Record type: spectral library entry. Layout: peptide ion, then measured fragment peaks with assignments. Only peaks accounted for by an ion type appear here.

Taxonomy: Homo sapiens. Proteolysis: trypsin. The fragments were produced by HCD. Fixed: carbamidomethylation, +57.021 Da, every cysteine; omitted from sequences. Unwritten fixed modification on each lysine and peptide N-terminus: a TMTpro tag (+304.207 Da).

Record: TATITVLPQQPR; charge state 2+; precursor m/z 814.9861
112.087, 16 <imm(R-NH3)>
158.092, 13 <y1-NH3>
175.118, 64 <y1>
255.145, 47 <y2-NH3>
272.171, 42 <y2>
305.215, 57 <cleaved tag>
354.176, 80 <internal PQQ>
383.202, 19 <y3-NH3>
400.230, 13 <y3>
406.263, 69 <b1>
477.298, 33 <b2>
578.346, 60 <b3>
608.313, 56 <y5-NH3>
625.339, 100 <y5>
691.431, 35 <b4>
721.397, 18 <y6-NH3>
738.426, 43 <y6>
774.465, 30 <b5-H2O>
792.478, 67 <b5>
805.980, 22 <parent-H2O++>
837.492, 27 <y7>
873.537, 33 <b6-H2O>
891.548, 56 <b6>
938.537, 77 <y8>
1004.630, 69 <b7>
1051.620, 41 <y9>
1152.669, 46 <y10>
1223.705, 63 <y11>
Posterior probability: 0.99

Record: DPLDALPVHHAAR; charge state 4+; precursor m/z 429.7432
110.071, 36 <imm(H)>
159.076, 14 <internal DA-CO>
169.133, 18 <internal PV-CO>
175.119, 12 <y1>
183.149, 5 <internal PL-CO>
187.071, 18 <internal DA>
197.128, 5 <internal PV>
209.103, 4 <internal HA>
211.144, 3 <internal PL>
227.629, 9 <y4++>
237.134, 4 <internal VH>
246.156, 3 <y2>
263.148, 2 <y7+++>
275.125, 6 <internal HH>
296.159, 49 <y5++>
300.154, 4 <internal LDA>
305.215, 10 <cleaved tag>
317.193, 16 <y3>
326.170, 9 <internal PLD>
334.187, 8 <internal PVH>
345.693, 7 <y6++>
394.219, 53 <y7++>
420.242, 100 <b1>
437.224, 4 <y4-NH3>
450.760, 6 <y8++>
454.251, 44 <y4>
489.298, 3 <a2>
517.295, 70 <b2>
543.791, 4 <y10++>
574.283, 3 <y5-NH3>
591.309, 38 <y5>
602.382, 2 <a3>
613.318, 3 <internal PVHHAA>
630.382, 5 <b3>
690.377, 14 <y6>
745.410, 18 <b4>
770.402, 5 <y7-NH3>
787.429, 68 <y7>
816.443, 5 <b5>
900.514, 2 <y8>
Posterior probability: 0.99

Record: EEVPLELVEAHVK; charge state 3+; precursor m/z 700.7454
110.071, 47 <imm(H)>
181.108, 3 <internal AH-CO>
183.149, 6 <internal PL-CO>
185.165, 2 <internal LV-CO>
209.103, 9 <internal AH>
209.140, 6 <internal HV-CO>
211.144, 8 <internal PL>
213.160, 3 <internal LV>
229.118, 3 <internal EV>
237.135, 5 <internal HV>
243.134, 3 <internal LE>
305.216, 5 <cleaved tag>
338.146, 5 <internal EAH>
340.187, 29 <internal PLE>
344.228, 14 <y3++>
379.746, 4 <y4++>
434.258, 6 <b1>
437.214, 3 <internal VEAH>
444.268, 2 <y5++>
451.321, 56 <y1>
453.270, 7 <internal PLEL>
535.304, 3 <a2>
550.389, 46 <y2>
563.300, 29 <b2>
634.373, 9 <a3>
644.358, 3 <b3-H2O>
662.368, 100 <b3>
681.383, 2 <internal PLELVE>
687.448, 26 <y3>
758.485, 14 <y4>
844.511, 2 <a5>
869.519, 3 <y5-H2O>
872.505, 15 <b5>
887.527, 12 <y5>
973.551, 6 <a6>
986.594, 6 <y6>
1001.548, 36 <b6>
1099.684, 2 <y7>
1114.631, 11 <b7>
1115.635, 12 <b7 13C>
1213.700, 3 <b8>
1214.703, 4 <b8 13C>
1342.744, 4 <b9>
1413.783, 3 <b10>
1438.860, 4 <y10>
Posterior probability: 0.99

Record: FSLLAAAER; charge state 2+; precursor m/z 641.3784
112.087, 9 <imm(R-NH3)>
120.081, 10 <imm(F)>
158.092, 14 <y1-NH3>
175.119, 100 <y1>
287.135, 8 <y2-NH3>
304.162, 6 <y2>
305.216, 13 <cleaved tag>
358.173, 9 <y3-NH3>
375.199, 7 <y3>
424.289, 11 <a1>
446.235, 9 <y4>
452.285, 20 <b1>
517.272, 12 <y5>
539.316, 17 <b2>
624.404, 8 <a3>
630.355, 15 <y6>
652.400, 54 <b3>
743.443, 11 <y7>
765.484, 37 <b4>
830.472, 26 <y8>
836.521, 29 <b5>
907.559, 17 <b6>
Posterior probability: 0.99

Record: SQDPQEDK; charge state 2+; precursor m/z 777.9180
226.119, 3 <internal PQ>
305.215, 13 <cleaved tag>
355.161, 2 <internal PQE>
392.247, 14 <b1>
451.322, 28 <y1>
470.188, 6 <internal DPQE>
492.311, 3 <a2>
502.297, 2 <b2-H2O>
520.307, 9 <b2>
566.348, 14 <y2>
617.323, 2 <b3-H2O>
635.333, 100 <b3>
677.382, 2 <y3-H2O>
695.390, 12 <y3>
768.913, 3 <parent-H2O++>
806.428, 2 <y4-NH3>
823.452, 4 <y4>
832.448, 2 <a5>
860.446, 7 <b5>
902.495, 5 <y5-H2O>
920.502, 88 <y5>
989.488, 6 <b6>
1035.534, 5 <y6>
1087.497, 2 <b7-NH3>
1104.517, 14 <b7>
1146.559, 2 <y7-NH3>
1163.583, 3 <y7>
Posterior probability: 0.99